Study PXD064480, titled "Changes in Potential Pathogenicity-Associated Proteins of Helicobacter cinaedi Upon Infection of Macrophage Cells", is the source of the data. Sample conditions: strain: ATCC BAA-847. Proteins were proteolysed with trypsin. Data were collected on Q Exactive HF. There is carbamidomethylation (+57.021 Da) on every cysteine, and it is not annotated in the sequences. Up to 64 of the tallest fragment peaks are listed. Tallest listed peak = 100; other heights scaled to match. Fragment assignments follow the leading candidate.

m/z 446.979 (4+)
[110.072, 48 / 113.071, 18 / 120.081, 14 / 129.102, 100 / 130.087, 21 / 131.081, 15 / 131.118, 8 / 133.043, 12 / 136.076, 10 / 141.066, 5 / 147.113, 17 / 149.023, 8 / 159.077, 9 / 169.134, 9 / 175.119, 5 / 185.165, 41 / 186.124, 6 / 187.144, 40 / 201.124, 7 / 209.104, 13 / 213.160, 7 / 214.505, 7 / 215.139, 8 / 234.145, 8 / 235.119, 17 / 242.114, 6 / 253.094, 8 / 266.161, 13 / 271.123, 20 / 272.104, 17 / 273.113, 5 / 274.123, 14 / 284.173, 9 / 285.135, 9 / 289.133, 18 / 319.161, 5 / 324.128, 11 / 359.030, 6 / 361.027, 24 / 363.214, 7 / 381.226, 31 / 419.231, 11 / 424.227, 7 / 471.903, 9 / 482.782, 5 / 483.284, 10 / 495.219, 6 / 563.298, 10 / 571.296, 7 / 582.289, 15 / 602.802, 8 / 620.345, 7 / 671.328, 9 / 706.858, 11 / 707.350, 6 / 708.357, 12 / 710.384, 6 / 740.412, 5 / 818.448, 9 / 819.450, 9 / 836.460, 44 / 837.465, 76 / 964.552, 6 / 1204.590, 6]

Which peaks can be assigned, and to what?
147.113  y1+ +K
234.145  y2+ +S
582.289  y5+ +YNA
710.384  y6+ +K
424.227  y7++ +H
1204.590  y10+ +DIE
602.802  y10++
671.328  y11++ +H
159.077  b2+ +GT
129.102  y1-H2O+
130.087  y1-NH3+
141.066  b2-H2O+
242.114  b3-H2O+
563.298  b6-H2O+
131.081  a2+
495.219  HDIE internal
110.072  imm(H)
136.076  imm(Y)

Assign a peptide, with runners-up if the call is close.
GTTIAHDIEHKYNASK, probability 0.99

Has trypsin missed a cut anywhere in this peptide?
Cleavage was missed after K11, for a total of 1.

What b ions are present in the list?
b2.

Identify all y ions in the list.
y1, y2, y5, y6, y7, y10 and y11.